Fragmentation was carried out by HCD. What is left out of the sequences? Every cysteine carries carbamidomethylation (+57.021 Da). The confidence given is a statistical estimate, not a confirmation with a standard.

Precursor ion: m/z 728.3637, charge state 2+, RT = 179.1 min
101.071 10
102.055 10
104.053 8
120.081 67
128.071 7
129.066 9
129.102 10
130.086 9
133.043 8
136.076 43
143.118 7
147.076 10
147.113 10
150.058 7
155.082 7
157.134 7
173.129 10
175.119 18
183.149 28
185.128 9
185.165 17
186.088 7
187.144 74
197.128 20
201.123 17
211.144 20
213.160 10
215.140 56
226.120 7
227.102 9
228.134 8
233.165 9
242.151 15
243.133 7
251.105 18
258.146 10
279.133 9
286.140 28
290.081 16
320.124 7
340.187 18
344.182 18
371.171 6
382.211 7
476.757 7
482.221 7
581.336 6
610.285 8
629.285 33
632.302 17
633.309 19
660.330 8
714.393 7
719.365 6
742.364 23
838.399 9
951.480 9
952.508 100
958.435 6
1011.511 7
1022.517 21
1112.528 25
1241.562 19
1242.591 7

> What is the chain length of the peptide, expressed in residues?
Number of residues: 11.

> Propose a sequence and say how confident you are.
TLECPIIFFCR
Confidence: almost certain
Other possibilities: none found

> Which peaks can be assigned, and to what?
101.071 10 unknown
102.055 10 E immonium
104.053 8 unknown
120.081 67 F immonium
128.071 7 unknown
129.066 9 unknown
129.102 10 unknown
130.086 9 unknown
133.043 8 C(cam) immonium
136.076 43 unknown
143.118 7 unknown
147.076 10 unknown
147.113 10 unknown
150.058 7 unknown
155.082 7 unknown
157.134 7 unknown
173.129 10 unknown
175.119 18 y1
183.149 28 int. PI-CO
185.128 9 unknown
185.165 17 unknown
186.088 7 unknown
187.144 74 a2
197.128 20 b2-H2O
201.123 17 unknown
211.144 20 int. PI
213.160 10 unknown
215.140 56 b2
226.120 7 unknown
227.102 9 unknown
228.134 8 unknown
233.165 9 unknown
242.151 15 unknown
243.133 7 int. LE
251.105 18 unknown
258.146 10 unknown
279.133 9 unknown
286.140 28 unknown
290.081 16 int. EC
320.124 7 unknown
340.187 18 unknown
344.182 18 b3
371.171 6 unknown
382.211 7 unknown
476.757 7 y7(2+)
482.221 7 y3
581.336 6 unknown
610.285 8 unknown
629.285 33 y4
632.302 17 unknown
633.309 19 unknown
660.330 8 unknown
714.393 7 unknown
719.365 6 parent-H2O(2+)
742.364 23 y5
838.399 9 unknown
951.480 9 unknown
952.508 100 y7
958.435 6 unknown
1011.511 7 unknown
1022.517 21 unknown
1112.528 25 y8
1241.562 19 y9
1242.591 7 unknown

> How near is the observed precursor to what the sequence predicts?
Error in ppm: +5.4 (calculated m/z 728.3598).

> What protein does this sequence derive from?
2-oxoisovalerate dehydrogenase subunit alpha, mitochondrial (BCKDHA, P12694), residues 255 to 265.

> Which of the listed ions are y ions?
y1, y3, y4, y5, y7, y8 and y9.